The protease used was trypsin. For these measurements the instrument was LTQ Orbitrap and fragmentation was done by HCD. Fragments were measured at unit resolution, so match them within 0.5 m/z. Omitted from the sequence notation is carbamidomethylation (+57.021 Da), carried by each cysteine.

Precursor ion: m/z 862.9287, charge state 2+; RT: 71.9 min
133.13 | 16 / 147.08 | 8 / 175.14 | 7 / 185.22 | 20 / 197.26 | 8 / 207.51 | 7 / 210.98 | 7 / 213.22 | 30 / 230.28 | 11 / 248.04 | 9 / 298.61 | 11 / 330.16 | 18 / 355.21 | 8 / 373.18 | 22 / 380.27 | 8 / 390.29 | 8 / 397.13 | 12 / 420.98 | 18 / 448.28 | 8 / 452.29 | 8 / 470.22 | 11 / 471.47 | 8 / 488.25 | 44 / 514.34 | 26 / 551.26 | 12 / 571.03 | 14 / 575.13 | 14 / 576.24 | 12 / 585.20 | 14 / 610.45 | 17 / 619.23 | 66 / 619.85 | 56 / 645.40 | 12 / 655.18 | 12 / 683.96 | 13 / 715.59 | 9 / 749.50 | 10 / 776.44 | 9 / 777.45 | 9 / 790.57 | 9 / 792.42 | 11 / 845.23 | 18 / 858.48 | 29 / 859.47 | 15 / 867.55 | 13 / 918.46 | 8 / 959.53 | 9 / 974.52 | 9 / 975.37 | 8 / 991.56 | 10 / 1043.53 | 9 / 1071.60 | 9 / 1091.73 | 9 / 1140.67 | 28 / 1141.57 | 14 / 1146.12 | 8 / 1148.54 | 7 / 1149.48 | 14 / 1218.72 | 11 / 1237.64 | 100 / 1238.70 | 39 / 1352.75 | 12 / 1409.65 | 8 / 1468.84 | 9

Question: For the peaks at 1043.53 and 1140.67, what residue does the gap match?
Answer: The gap amounts to 97.14; the matching residue is proline (P) at residue mass 97.05.

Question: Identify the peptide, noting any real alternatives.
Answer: DPCDPPGQPVITSITK
Confidence in the match: 99%

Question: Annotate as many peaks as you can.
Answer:
147.08: y1
248.04: y2
448.28: y4
858.48: y8
1043.53: y10
1140.67: y11
571.03: y11++
1237.64: y12
619.23: y12++
1352.75: y13
213.22: b2
373.18: b3
488.25: b4
585.20: b5
867.55: b8
230.28: y2-H2O
645.40: y6-NH3
355.21: b3-H2O
470.22: b4-H2O
185.22: a2
1148.54: a11
859.47: y8 13C
1141.57: y11 13C
1238.70: y12 13C